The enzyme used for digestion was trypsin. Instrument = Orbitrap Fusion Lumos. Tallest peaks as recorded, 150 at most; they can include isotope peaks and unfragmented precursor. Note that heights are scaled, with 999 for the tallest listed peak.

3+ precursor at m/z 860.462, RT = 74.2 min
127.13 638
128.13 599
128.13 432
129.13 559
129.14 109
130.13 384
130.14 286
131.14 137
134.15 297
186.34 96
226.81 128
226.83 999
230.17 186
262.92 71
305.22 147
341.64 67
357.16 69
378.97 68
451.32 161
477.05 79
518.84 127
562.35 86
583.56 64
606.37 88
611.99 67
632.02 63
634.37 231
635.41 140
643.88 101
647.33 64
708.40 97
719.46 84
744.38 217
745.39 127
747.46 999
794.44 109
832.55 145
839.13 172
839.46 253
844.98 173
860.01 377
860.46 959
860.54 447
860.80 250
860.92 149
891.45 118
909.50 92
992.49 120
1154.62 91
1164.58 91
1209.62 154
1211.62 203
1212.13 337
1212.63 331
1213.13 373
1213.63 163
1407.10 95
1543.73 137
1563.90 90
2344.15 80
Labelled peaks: 647.33 [y6], 744.38 [y7], 891.45 [y8], 992.49 [y9], 1164.58 [y11], 1543.73 [y14], 518.84 [b4 2+], 562.35 [b5 2+], 643.88 [b6 2+], 708.40 [b7 2+], 794.44 [b9 2+], 844.98 [b10 2+], 909.50 [b11-H2O 2+], 860.46 [prec 3+], 305.22 [intact tag], 127.13 [reporter], 128.13 [reporter], 128.13 [reporter], 129.13 [reporter], 129.14 [reporter], 130.13 [reporter], 130.14 [reporter], 131.14 [reporter], 134.15 [reporter], 860.80 [prec 3+ isotope]
Best match: (tmtpro)-EK(tmtpro)GISYETATFPWAASGR, 90%
Modifications: a TMTpro tag on the N-terminus and a TMTpro tag on K2
Molecular formula: C105[13C]14H181N25[15N]4O34
Matched intensity: 47%
Bonds covered: 8 of 17
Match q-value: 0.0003
Measured neutral mass: 2578.364 Da